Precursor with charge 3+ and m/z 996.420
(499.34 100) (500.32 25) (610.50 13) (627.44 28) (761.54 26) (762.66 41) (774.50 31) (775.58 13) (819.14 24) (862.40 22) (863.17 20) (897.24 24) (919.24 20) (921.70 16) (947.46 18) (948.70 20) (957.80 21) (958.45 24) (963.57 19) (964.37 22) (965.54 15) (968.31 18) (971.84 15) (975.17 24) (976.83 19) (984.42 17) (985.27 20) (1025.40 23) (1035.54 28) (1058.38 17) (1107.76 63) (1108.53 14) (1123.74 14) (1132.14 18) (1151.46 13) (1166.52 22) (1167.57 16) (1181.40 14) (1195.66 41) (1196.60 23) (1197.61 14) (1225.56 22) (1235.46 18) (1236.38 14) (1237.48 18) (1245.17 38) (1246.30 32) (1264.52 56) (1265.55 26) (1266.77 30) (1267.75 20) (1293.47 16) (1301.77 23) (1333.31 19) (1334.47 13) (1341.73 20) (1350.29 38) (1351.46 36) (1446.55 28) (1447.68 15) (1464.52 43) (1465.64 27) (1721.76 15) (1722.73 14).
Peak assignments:
ion	m/z
y5	499.34
y6	627.44
y7	774.50
y8	921.70
y9	1035.54
y10	1195.66
y11	1266.77
y14 2+	762.66
y15 2+	819.14
y16 2+	862.40
y17 2+	919.24
y24 2+	1301.77
b12	1151.46
b13	1264.52
b15	1464.52
b16 2+	761.54
b18	1721.76
b19 2+	897.24
b20 2+	976.83
b22 2+	1107.76
b24 2+	1245.17
b25 2+	1293.47
b26 2+	1350.29
b13-H3PO4	1166.52
b21-H3PO4 2+	985.27
b23-H3PO4 2+ or y21-H2O 2+	1132.14
b23 2+ or y22-NH3 2+	1181.40
y5 iso1	500.32
y7 iso1	775.58
b13-H3PO4 iso1	1167.57
y10 iso1	1196.60
b13 iso1	1265.55
y11 iso1	1267.75
b15 iso1	1465.64
b18 iso1	1722.73
Shortlist: {"AGGAES[+79.9663]GPEEDALSLGAEAC[+57.0215]NFM[+15.9949]QPLGGR": "99%"}
Mods: phosphorylation on S6, carbamidomethylation on C20 and oxidation on M23 | Elemental formula: C119H188N35O49PS2 | Calculated monoisotopic mass: 2986.2474 Da | Explained intensity: 64% | Cleavages seen: 15 of 28 | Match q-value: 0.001 | Protein: Synaptopodin 2-like protein (Synpo2l, Q8BWB1) | Species: Mus musculus | Order not shown by the fragments: A1-E5, S6-A12, A17-E18, G27-R29

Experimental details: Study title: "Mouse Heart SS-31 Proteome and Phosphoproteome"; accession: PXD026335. The material is from Mus musculus. Recorded for this sample: material: heart; extract: phosphopeptide enrichment (Fe-IMAC); method: LTQ Orbitrap Velos, CID ion trap MS/MS. Protein cleavage by trypsin. Dissociation method: CID. MS2 resolution: low (0.5 m/z tolerance).